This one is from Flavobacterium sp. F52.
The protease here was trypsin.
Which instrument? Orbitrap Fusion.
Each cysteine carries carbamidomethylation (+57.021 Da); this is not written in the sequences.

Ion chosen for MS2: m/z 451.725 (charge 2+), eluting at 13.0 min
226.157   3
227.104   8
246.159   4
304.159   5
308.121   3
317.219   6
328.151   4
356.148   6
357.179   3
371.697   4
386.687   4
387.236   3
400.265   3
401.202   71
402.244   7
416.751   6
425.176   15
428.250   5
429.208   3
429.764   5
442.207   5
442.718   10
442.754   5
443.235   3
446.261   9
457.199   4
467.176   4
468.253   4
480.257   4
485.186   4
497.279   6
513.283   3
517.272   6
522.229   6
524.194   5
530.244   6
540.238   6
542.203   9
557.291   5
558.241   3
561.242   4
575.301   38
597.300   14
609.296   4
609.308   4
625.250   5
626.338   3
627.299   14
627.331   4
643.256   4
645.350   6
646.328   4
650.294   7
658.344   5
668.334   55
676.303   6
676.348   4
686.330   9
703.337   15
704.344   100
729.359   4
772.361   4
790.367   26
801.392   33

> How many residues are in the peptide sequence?
Residue count: 8.

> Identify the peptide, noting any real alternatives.
#1 TPEEEGLK | 99%

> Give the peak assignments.
704.344: y6
401.202: y7²⁺
575.301: y5
801.392: y7
442.718: prec-H2O²⁺
446.261: y4
686.330: y6-H2O
227.104: internal PE
356.148: internal PEE
317.219: y3
625.250: b6-H2O
428.250: y4-H2O
557.291: y5-H2O
485.186: internal PEEE
328.151: b3
643.256: b6
457.199: b4